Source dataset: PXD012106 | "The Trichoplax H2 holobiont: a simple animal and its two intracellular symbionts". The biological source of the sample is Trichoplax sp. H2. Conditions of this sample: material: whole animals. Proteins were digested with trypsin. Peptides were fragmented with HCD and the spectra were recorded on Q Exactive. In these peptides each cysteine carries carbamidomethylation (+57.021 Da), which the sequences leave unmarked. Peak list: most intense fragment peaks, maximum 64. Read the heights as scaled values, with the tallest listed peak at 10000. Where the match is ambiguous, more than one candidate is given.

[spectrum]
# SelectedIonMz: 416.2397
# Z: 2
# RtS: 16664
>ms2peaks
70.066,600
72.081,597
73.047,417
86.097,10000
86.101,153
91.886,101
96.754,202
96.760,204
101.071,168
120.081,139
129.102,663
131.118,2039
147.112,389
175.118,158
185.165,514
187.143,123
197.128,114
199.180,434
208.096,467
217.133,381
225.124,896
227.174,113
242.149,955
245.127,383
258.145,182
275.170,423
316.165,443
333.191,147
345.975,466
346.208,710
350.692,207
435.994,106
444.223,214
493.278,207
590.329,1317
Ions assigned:
ion	m/z
y1 +K	147.112
y2 +Q	275.170
y3 +A	346.208
y4 +F	493.278
y5 +P	590.329
b2 +IQ	242.149
y1-H2O	129.102
y2-NH3	258.145
b2-NH3	225.124
int PF-CO	217.133
int PF	245.127
int PFA	316.165
int QPFA	444.223
P immonium	70.066
L/I immonium	86.097
Q immonium	101.071
F immonium	120.081
Best candidate: IQPFAQK
ID confidence: 99%
Close rivals: none in contention
Modifications: none | Monoisotopic mass: 830.4650 Da | Cleavages seen: 5 of 6 | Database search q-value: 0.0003 | Order taken from the database: I1-Q2